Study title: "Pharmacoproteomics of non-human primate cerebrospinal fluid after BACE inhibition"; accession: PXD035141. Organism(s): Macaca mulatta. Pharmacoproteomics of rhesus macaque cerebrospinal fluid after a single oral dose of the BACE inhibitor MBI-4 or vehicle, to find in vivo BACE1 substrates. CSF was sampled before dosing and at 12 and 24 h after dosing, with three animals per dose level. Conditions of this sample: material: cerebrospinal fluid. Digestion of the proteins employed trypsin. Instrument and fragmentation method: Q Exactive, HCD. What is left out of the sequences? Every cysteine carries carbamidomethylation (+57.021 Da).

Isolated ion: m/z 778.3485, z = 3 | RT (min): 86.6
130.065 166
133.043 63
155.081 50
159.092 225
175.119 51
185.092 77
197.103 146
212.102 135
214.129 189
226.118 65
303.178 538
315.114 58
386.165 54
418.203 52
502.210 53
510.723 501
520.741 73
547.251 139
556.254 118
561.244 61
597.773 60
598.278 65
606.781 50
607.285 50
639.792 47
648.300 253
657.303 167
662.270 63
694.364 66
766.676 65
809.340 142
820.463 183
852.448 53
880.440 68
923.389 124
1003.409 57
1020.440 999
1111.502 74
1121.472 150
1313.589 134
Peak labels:
mz,ion
175.119,y(1)+ +R
303.178,y(2)+ +Q
418.203,y(3)+ +D
547.251,y(4)+ +E
662.270,y(5)+ +D
809.340,y(6)+ +F
923.389,y(7)+ +N
1020.440,y(8)+ +P
510.723,y(8)++
1121.472,y(9)+ +T
561.244,y(9)++
214.129,b(2)+ +GR
694.364,b(7)+
880.440,b(8)+ +W
520.741,b(9)++ +C
1111.502,b(10)+ +A
556.254,b(10)++
606.781,b(11)++ +T
1313.589,b(12)+ +T
657.303,b(12)++
1003.409,y(8)-NH3+
502.210,y(8)-NH3++
197.103,b(2)-NH3+
597.773,b(11)-H2O++
598.278,b(11)-NH3++
648.300,b(12)-H2O++
852.448,a(8)+
155.081,internal PG
212.102,internal PN
226.118,internal PQ
133.043,imm. C(cam)
159.092,imm. W
607.285,b(11)++ M+1
Putative peptide: GRPGPQTWCATTPNFDEDQR
Confidence: very strong
Also possible: none
Molecular formula: C98H145N31O34S
Calculated monoisotopic mass: 2332.0291 Da
Matched intensity: 89%
Backbone bonds with an ion: 14 of 19